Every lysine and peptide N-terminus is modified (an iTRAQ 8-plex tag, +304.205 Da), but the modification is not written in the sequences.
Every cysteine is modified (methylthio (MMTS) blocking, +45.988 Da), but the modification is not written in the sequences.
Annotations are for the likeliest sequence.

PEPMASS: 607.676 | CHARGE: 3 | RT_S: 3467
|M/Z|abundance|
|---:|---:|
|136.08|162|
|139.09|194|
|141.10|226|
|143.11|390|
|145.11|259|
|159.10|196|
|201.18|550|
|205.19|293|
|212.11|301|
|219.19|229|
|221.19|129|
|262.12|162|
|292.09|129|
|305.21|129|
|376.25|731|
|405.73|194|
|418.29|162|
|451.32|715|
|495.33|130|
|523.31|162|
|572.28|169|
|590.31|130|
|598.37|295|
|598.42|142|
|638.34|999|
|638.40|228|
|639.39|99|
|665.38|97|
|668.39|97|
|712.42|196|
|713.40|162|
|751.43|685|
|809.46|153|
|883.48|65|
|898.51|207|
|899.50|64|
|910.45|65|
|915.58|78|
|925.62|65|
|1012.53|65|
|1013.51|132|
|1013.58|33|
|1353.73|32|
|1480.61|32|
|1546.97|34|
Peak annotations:
451.32 → y1
598.37 → y2
712.42 → y3
809.46 → y4
376.25 → b1
523.31 → b2
638.34 → b3
751.43 → b4
898.51 → b5
1012.53 → b6
495.33 → a2
305.21 → cleaved tag
Likeliest peptide: AFDLFNPNFK (confident)
Chemical formula: C73[13C]14H129N19[15N]2O21
Monoisotopic mass: 1820.0082 Da
Intensity explained: 46%
Cleavages seen: 9 of 9
Organism: Homo sapiens
Precursor neutral mass: 1820.006 Da

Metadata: Sample source (organism): Homo sapiens. Recorded for this sample: strain: Calu-3; material: cells. The digest was prepared with trypsin. Acquired on TripleTOF 5600.